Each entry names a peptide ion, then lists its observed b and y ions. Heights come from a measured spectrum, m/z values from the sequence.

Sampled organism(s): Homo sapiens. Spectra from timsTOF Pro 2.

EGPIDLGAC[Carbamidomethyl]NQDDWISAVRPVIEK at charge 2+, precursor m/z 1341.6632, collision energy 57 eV
585.361,777 y5
625.319,999 b6
741.462,629 y6
998.599,703 y9
1027.451,814 b10
1385.564,691 b13

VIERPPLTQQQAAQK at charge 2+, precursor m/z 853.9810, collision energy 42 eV
417.246,769 y4
673.363,758 y6
801.421,562 y7
805.493,804 b7
906.541,678 b8
1034.599,792 b9
1162.658,230 b10
1290.716,758 b11
1361.754,999 b12
1432.791,700 b13

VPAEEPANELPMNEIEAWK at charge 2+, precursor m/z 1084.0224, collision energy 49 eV
526.251,924 b5
646.356,999 y5
694.341,591 b7
1050.510,350 b10
1117.535,266 y9
1230.619,666 y10
1544.741,466 y13

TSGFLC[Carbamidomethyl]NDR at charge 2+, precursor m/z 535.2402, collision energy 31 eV
393.177,463 b4
404.189,378 y3
506.261,467 b5
564.219,683 y4
666.292,73 b6
677.304,582 y5
824.372,544 y6
881.393,999 y7
968.425,417 y8

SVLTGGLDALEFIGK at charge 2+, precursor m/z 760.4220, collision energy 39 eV
187.108,156 b2
204.134,102 y2
300.192,146 b3
317.218,282 y3
401.239,204 b4
458.261,169 b5
464.287,126 y4
515.282,235 b6
593.329,275 y5
628.366,88 b7
706.413,270 y6
743.393,106 b8
777.451,330 y7
814.430,124 b9
892.477,583 y8
927.515,98 b10
1005.562,184 y9
1056.557,183 b11
1062.583,368 y10
1119.604,999 y11
1203.626,136 b12
1220.652,534 y12
1333.736,251 y13